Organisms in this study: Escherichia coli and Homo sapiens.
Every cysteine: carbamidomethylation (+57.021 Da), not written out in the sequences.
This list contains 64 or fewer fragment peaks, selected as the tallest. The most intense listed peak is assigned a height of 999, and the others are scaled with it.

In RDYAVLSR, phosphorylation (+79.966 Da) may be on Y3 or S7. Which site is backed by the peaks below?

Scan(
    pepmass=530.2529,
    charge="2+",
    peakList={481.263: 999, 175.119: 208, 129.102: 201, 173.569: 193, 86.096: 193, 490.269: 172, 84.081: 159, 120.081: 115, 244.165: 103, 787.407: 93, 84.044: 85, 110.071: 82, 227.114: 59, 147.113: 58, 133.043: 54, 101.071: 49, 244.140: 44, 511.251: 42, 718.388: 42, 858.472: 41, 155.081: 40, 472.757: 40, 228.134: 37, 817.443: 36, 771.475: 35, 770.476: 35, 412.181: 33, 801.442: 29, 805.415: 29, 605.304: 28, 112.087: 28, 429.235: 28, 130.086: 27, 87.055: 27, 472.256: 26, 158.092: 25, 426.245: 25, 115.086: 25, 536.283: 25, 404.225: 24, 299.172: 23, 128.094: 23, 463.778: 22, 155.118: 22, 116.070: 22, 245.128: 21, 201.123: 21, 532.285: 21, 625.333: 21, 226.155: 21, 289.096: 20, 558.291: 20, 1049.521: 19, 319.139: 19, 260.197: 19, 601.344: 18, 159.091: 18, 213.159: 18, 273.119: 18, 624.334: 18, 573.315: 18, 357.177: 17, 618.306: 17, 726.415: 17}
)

The ion evidence from b5 at 605.304 and b6 at 718.388 matches a modified S7 and not a modification on Y3. With the modification at S7, the peptide reads RDYAVLS(ph)R.

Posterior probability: 0.99
Peak annotations: 86.096 = imm(L/I) | 112.087 = imm(R-NH3) | 158.092 = y1-NH3 | 175.119 = y1 | 213.159 = internal-VL | 244.140 = a2 | 481.263 = precursor-H3PO4++ | 605.304 = b5 | 718.388 = b6 | 787.407 = b7-H3PO4 | 805.415 = y7-H3PO4